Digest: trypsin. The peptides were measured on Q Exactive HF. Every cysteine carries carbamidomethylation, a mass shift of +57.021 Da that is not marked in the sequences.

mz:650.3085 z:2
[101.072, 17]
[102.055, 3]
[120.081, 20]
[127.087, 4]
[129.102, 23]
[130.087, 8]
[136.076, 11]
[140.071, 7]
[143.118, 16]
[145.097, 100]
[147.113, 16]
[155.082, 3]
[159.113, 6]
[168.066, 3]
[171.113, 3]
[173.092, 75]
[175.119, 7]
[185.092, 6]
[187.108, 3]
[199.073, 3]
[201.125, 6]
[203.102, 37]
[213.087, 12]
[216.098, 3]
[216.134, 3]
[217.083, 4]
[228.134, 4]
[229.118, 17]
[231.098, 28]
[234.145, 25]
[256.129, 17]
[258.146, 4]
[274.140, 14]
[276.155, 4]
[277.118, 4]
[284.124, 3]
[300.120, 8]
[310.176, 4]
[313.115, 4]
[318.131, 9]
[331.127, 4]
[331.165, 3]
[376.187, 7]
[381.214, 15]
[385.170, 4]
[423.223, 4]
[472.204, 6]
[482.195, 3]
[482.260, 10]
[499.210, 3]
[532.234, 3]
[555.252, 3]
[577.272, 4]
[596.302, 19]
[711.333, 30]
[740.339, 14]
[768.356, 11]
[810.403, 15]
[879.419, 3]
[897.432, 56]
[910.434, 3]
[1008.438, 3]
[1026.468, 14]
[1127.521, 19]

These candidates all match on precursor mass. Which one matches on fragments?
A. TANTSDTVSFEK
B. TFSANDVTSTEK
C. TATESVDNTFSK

Choice C (TATESVDNTFSK). Matches among the b and y ions: 5 for A, 2 for B and 12 for C.

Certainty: 0.99
Peak assignments: 102.055 [imm. E], 120.081 [imm. F], 129.102 [y1-H2O], 130.087 [y1-NH3], 145.097 [a2], 147.113 [y1], 155.082 [b2-H2O], 159.113 [internal SV-CO], 173.092 [b2], 187.108 [internal SV], 199.073 [internal ES-H2O], 203.102 [internal TE-CO], 213.087 [internal TE-H2O], 216.098 [internal NT], 216.134 [y2-H2O], 217.083 [internal ES], 231.098 [internal TE], 234.145 [y2], 256.129 [b3-H2O], 274.140 [b3], 300.120 [internal TES-H2O], 313.115 [internal DNT-H2O], 318.131 [internal TES], 331.127 [internal DNT], 381.214 [y3], 385.170 [b4-H2O], 472.204 [b5-H2O], 482.260 [y4], 596.302 [y5], 711.333 [y6], 810.403 [y7], 879.419 [y8-H2O], 897.432 [y8], 1026.468 [y9], 1127.521 [y10]